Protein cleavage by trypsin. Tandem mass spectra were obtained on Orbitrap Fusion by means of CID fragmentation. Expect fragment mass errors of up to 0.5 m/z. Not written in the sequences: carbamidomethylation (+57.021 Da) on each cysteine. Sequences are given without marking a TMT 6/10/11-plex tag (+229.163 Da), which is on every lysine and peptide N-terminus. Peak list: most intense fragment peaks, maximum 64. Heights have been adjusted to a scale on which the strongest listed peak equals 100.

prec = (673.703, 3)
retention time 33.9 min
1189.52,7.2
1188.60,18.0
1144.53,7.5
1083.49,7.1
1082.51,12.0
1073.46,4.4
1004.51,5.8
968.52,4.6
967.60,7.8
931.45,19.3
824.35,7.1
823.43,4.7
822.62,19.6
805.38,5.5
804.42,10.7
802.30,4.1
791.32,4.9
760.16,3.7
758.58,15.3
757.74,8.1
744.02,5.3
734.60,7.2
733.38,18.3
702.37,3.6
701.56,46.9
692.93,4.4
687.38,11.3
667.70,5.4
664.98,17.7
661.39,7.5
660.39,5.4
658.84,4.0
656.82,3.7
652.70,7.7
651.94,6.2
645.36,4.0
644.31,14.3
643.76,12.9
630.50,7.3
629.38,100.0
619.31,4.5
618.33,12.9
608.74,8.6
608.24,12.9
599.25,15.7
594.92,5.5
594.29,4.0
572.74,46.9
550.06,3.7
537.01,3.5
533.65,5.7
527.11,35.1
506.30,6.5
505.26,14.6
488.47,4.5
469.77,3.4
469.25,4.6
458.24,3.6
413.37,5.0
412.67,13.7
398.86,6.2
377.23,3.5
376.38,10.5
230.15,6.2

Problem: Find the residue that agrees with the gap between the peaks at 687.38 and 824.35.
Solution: Taking the difference yields 136.97, in agreement with histidine (H), residue mass 137.06.

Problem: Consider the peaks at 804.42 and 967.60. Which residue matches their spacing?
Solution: Gap 163.18: tyrosine (Y), residue mass 163.06.

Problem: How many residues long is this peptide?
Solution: 14 residues in total.

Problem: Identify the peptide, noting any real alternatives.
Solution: {"IDATGHIDYADLEK": 0.99}

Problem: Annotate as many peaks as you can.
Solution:
- y1, 376.38
- y1 isotope, 377.23
- b6²⁺, 412.67
- b2, 458.24
- b7²⁺, 469.25
- y2, 505.26
- y2 isotope, 506.30
- b8²⁺, 527.11
- b9-H2O²⁺, 599.25
- b9²⁺, 608.24
- y3, 618.33
- y3 isotope, 619.31
- b10²⁺, 644.31
- b5, 687.38
- b11²⁺, 701.56
- y4, 733.38
- b12²⁺, 757.74
- y5, 804.42
- y5 isotope, 805.38
- b13²⁺, 822.62
- b6, 824.35
- y6, 967.60
- y6 isotope, 968.52
- y7, 1082.51
- y7 isotope, 1083.49

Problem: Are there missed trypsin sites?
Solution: No site was missed.

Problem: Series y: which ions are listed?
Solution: y1, y2, y3, y4, y5, y6 and y7.

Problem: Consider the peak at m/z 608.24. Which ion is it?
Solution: m/z 608.24 = b9²⁺; the first 9 residues (IDATGHIDY), charge 2+.

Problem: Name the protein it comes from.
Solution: Serine hydroxymethyltransferase (glyA, Q8XA55), residues 147 to 160.